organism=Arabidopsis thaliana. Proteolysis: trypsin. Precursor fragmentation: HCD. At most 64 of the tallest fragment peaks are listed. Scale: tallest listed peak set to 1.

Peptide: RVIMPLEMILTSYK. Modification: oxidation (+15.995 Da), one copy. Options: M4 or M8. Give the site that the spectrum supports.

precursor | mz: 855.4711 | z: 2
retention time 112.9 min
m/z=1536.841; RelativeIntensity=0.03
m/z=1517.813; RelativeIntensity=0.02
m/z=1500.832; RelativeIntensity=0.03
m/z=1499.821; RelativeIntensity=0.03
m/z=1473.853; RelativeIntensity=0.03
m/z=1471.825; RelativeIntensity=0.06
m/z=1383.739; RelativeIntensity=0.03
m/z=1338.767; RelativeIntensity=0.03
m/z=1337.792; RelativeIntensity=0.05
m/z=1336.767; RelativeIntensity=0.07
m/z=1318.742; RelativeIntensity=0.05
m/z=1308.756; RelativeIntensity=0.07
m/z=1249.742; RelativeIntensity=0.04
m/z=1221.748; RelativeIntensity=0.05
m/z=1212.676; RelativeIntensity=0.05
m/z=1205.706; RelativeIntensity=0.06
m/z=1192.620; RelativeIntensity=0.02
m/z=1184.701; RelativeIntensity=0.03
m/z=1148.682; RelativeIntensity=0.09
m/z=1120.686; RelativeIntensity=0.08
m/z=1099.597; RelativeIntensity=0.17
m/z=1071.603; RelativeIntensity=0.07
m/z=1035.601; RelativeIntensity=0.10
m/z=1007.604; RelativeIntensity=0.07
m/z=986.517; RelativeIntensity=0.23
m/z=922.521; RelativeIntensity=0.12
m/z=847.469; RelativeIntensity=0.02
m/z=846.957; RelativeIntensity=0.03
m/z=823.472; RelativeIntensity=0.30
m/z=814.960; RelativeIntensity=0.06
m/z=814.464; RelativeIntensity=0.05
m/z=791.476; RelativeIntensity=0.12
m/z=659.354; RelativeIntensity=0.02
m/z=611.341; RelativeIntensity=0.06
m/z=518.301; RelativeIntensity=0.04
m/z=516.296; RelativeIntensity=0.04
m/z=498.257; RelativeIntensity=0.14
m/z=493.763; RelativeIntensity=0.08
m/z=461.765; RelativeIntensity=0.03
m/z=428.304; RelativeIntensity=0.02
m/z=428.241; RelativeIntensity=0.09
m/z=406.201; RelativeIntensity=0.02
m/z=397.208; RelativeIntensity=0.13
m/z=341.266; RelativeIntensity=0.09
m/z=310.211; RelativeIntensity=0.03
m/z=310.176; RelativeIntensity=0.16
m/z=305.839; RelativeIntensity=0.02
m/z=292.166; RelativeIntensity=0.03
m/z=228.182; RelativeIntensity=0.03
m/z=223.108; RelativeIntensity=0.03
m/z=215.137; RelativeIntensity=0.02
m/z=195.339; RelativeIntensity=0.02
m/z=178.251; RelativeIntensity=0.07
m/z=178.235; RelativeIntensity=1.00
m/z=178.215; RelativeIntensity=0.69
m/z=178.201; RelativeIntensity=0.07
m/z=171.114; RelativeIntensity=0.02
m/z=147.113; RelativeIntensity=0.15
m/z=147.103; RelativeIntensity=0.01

ion(s): b7++ at 428.241 and b4 at 516.296 | fits: M4 | does not fit: M8. RVIM(ox)PLEMILTSYK, modified at M4.

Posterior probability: 95%
What each peak is:
147.113 y1
228.182 a2
292.166 y2-H2O
310.176 y2
341.266 a3
397.208 y3
428.241 b7++
493.763 b8++
498.257 y4
516.296 b4
611.341 y5
791.476 b7-CH4SO
823.472 prec-CH4SO++
846.957 prec-NH3++
922.521 b8-CH4SO
986.517 b8
1035.601 b9-CH4SO
1071.603 a9
1099.597 b9
1148.682 b10-CH4SO
1212.676 b10
1336.767 b12-CH4SO
1383.739 b12-NH3
1499.821 b13-CH4SO
1500.832 b13-CH4SO isotope